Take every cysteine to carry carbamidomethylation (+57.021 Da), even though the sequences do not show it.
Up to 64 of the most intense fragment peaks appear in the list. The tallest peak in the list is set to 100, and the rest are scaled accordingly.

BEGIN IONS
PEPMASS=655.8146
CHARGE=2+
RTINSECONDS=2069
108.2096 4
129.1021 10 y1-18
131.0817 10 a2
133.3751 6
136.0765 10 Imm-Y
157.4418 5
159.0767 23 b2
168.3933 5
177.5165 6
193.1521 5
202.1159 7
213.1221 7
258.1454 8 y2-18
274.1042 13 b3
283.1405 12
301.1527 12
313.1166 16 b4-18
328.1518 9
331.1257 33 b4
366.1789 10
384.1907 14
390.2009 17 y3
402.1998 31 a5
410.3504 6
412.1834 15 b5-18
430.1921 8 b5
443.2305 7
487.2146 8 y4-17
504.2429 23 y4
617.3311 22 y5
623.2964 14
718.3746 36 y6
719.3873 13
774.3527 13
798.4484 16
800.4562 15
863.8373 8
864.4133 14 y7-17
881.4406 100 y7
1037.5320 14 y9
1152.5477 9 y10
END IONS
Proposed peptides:
1) TGDGVYTLNNEK | secure
Elemental formula: C55H87N15O22 | Theoretical neutral mass: 1309.6150 Da | Precursor mass error: -0.3 ppm | Backbone bonds with an ion: 8 of 11 | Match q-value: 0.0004 | Neutral mass: 1309.615 Da | Residues whose order the peaks leave open: T1-G2, N10-K12

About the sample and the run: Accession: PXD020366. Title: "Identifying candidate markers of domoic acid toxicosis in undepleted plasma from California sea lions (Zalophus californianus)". Species sampled: Zalophus californianus. Recorded for this sample: material: plasma, undepleted. enzyme=trypsin. Analysis was carried out on Orbitrap Fusion Lumos.